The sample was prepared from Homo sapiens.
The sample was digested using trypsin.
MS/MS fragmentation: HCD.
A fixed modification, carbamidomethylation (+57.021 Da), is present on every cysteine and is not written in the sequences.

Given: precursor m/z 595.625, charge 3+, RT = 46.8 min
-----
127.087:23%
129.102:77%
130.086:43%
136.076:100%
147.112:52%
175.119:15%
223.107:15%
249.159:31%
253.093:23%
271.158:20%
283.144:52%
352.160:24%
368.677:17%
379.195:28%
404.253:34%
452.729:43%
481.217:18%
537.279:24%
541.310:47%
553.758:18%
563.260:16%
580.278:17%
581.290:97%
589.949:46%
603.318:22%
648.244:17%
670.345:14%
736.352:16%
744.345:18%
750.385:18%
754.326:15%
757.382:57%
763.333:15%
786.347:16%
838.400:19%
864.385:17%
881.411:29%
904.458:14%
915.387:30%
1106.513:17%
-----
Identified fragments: 129.102: y(1)-H2O, 130.086: y(1)-NH3, 147.112: y(1), 253.093: internal DH, 271.158: y(5)++, 352.160: internal DHV, 379.195: y(7)++, 404.253: y(4), 452.729: y(8)++, 481.217: b(4), 541.310: y(5), 553.758: y(10)++, 563.260: b(5)-NH3, 580.278: b(5), 589.949: p-NH3+++, 670.345: y(6), 754.326: b(14)-H2O++, 757.382: y(7), 763.333: b(14)++, 864.385: b(8)-NH3, 881.411: b(8), 904.458: y(8), 1106.513: y(10)
Matches:
1. [Carbamyl]-GKDHVVSDFSEHGSLK 99%
PTMs: carbamylation on the N-terminus | Calculated mass: 1783.8489 Da | Matched intensity: 56% | Cleavages seen: 10 of 15 | Protein: Delta-1-pyrroline-5-carboxylate synthase (ALDH18A1, P54886) | Protein positions: 766-781 | Order not fixed by the main ion series: G1-H4, S7-D8, G13-S14